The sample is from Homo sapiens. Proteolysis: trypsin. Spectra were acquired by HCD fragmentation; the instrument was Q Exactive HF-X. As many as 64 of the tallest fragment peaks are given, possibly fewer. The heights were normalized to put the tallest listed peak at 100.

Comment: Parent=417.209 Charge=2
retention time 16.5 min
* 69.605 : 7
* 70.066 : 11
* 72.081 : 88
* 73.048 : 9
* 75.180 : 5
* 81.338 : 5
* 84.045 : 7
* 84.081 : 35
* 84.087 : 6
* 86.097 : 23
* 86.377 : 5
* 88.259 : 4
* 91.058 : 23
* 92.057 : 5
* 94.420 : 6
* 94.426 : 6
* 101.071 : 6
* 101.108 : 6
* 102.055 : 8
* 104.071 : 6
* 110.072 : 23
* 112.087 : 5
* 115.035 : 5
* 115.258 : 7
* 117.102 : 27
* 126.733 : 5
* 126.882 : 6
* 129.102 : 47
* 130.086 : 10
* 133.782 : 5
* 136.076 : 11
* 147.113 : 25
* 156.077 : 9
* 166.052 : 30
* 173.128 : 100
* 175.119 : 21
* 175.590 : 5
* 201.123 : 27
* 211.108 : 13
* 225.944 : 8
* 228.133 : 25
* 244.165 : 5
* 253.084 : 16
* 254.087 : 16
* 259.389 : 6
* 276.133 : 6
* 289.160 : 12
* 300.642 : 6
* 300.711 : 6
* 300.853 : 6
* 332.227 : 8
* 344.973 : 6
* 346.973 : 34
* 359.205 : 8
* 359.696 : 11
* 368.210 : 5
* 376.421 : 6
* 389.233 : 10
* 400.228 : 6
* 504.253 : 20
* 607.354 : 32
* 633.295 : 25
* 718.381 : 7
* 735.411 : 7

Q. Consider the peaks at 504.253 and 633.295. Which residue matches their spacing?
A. The gap comes to 129.042. The residue that fits is glutamate (E), residue mass 129.043.

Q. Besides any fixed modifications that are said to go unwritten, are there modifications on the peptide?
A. No modifications to list.

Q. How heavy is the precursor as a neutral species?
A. In daltons, 832.403, from (m/z − 1.00728) × 2.

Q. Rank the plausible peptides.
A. SLESQGGR [fairly confident, 90%]

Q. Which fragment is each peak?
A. a2 at 173.128, b2 at 201.123, y6 at 633.295, imm L/I at 86.097, y1 at 175.119, y5 at 504.253, y3 at 289.160, imm E at 102.055, imm E-H2O at 84.045, imm Q at 101.071, imm R-NH3 at 112.087